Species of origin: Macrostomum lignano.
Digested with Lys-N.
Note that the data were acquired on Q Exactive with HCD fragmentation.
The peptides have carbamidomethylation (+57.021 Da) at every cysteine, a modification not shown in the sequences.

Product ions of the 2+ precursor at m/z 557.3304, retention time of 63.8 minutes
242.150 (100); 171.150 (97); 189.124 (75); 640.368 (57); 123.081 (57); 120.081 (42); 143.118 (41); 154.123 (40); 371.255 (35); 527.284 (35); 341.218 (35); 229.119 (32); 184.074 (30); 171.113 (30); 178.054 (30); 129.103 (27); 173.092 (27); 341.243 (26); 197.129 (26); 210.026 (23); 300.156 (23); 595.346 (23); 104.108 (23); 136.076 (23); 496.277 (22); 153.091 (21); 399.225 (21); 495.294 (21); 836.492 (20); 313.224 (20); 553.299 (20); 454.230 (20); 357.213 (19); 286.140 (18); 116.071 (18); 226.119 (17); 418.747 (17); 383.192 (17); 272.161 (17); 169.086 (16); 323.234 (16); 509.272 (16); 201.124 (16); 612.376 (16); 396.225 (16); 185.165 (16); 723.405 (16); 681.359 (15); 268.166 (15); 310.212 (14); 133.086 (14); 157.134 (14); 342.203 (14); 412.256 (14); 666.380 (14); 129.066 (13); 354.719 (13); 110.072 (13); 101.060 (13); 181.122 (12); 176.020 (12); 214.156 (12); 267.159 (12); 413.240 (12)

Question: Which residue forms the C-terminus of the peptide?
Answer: Alanine (A)

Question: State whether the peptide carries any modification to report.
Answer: No reportable modification.

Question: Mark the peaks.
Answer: {"b3": 242.150, "y2": 189.124, "b7": 640.368, "b6": 527.284, "b4": 341.218, "y2-H2O": 171.113, "internal ADL": 300.156, "internal IVAD": 399.225, "b9-H2O": 836.492, "a4": 313.224, "internal VAD": 286.140, "internal TAV": 272.161, "b6-H2O": 509.272, "a7": 612.376, "internal DLI": 342.203, "b5": 412.256, "b2": 129.066, "a3": 214.156, "internal ADLI": 413.240}

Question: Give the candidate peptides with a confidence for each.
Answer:
1) AGIVADLITAVA (99%)

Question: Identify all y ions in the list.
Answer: y2.

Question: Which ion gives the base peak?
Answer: m/z 242.150 is assigned as b3, that is, the first 3 residues (AGI), charge 1+.